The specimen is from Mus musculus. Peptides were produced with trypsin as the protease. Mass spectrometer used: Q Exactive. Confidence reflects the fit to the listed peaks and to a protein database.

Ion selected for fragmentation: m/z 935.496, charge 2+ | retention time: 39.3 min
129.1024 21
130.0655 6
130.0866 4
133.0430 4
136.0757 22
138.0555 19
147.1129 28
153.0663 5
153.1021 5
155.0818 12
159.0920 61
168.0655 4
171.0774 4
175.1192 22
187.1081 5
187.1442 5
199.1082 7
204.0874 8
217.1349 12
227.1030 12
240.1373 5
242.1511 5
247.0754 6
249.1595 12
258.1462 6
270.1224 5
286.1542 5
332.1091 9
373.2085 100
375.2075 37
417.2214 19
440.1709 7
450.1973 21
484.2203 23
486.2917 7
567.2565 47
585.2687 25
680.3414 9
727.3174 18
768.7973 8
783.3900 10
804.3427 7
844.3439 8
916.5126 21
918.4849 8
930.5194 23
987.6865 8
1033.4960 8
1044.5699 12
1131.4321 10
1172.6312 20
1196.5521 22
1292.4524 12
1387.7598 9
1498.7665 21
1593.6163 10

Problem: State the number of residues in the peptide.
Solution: 16 residues.

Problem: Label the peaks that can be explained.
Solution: 373.2085 = y3, 159.0920 = immonium W, 567.2565 = b5-H2O, 147.1129 = y1, 585.2687 = b5, 484.2203 = b4, 129.1024 = y1-H2O, 916.5126 = y8, 1172.6312 = y10, 227.1030 = internal PE, 1044.5699 = y9, 680.3414 = b6-H2O, 486.2917 = y4, 199.1082 = internal PE-CO, 258.1462 = y2-H2O, 286.1542 = internal VW, 242.1511 = internal LQ, 187.1081 = internal SV, 171.0774 = a2, 130.0866 = y1-NH3

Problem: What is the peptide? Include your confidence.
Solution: (pyro)-QSVWTLQQTSNKLPEK (prob. 99%)

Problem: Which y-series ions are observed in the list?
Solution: y1, y3, y4, y8, y9 and y10.

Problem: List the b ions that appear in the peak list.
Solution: b4 and b5.

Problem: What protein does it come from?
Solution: Prominin-1 (Prom1, O54990), residues 699 to 714.